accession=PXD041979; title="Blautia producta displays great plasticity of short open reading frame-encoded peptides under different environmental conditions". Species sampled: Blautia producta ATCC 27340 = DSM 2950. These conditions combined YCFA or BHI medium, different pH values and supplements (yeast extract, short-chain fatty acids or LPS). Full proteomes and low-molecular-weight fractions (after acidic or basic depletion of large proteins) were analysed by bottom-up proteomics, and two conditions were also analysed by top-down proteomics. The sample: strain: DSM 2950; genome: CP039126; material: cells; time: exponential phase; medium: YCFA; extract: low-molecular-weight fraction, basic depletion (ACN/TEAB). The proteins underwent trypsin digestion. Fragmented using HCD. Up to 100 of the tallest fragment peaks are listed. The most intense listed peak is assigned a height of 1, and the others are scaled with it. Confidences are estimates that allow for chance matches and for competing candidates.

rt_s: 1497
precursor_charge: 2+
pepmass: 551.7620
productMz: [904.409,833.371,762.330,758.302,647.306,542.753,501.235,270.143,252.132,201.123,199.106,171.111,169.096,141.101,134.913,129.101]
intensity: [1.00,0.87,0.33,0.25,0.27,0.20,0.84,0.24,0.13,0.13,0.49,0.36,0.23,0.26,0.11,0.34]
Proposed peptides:
1. TPAADFSHEK (0.99)
Modified residues: none; Chemical formula: C48H71N13O17; Calculated mass: 1101.5091 Da; Intensity explained: 92%; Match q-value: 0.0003; Protein match: Phage major capsid protein (GXM18_27440, A0ABX6JF98); Protein positions: 60-69; Organism: Blautia producta; Observed mass: 1101.509 Da; Order not shown by the fragments: F6-K10
Fragment matches: 129.101: y1-H2O | 141.101: int PA-CO | 169.096: int PA | 171.111: a2 | 199.106: b2 | 252.132: b3-H2O | 270.143: b3 | 501.235: y9++ | 542.753: prec-H2O++ | 647.306: y5 | 762.330: y6 | 833.371: y7 | 904.409: y8